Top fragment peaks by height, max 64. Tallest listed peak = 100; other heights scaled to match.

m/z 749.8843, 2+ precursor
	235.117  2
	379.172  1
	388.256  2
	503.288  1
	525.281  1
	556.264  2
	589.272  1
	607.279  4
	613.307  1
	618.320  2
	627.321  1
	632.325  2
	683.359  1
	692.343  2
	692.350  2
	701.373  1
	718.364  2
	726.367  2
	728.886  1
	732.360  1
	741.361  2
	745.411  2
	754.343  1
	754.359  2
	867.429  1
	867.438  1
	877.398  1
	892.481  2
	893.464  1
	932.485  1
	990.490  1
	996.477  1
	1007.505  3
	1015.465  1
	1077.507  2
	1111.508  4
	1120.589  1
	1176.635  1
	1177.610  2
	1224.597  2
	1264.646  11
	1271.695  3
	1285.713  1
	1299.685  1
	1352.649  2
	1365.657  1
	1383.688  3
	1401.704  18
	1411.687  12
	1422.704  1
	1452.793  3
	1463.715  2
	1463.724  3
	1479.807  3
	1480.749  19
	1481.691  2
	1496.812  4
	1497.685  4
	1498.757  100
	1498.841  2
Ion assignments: y3+ +LQK 388.256; y4+ +D 503.288; y5+ +E 632.325; y6+ +I 745.411; y7+ +F 892.481; y8+ +D 1007.505; y9+ +I 1120.589; y10+ +G 1177.610; y11+ +S 1264.646; y12+ +H 1401.704; b2+ +PH 235.117; b4+ +SG 379.172; b6+ +ID 607.279; b7+ +F 754.359; b8+ +I 867.438; b9+ +E 996.477; b10+ +D 1111.508; b10++ 556.264; b11+ +L 1224.597; b12+ +Q 1352.649; y8-NH3+ 990.490; y12-H2O+ 1383.688; y12-H2O++ 692.350; b6-H2O+ 589.272; precursor-NH3++ 741.361; precursor+ 1498.757
Proposed peptide: PHSGIDFIEDLQK
Confidence: 99%
Lower-ranked matches: none close
Mods: none
Monoisotopic mass: 1497.7464 Da
Precursor error: +5.1 ppm
Bonds covered: 12 of 12
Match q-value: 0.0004
Taxon: Chryseobacterium nematophagum
Neutral mass: 1497.754 Da

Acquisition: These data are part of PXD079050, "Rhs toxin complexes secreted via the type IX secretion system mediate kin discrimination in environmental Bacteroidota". organism=Chryseobacterium nematophagum. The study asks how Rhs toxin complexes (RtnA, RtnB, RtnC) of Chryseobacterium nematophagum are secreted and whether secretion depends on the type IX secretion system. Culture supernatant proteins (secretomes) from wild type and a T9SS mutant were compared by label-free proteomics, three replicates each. Sample conditions: material: culture supernatant (secreted proteins); time: overnight culture; extract: TCA precipitation. Protein digestion was performed with trypsin. Analysis was carried out on timsTOF HT.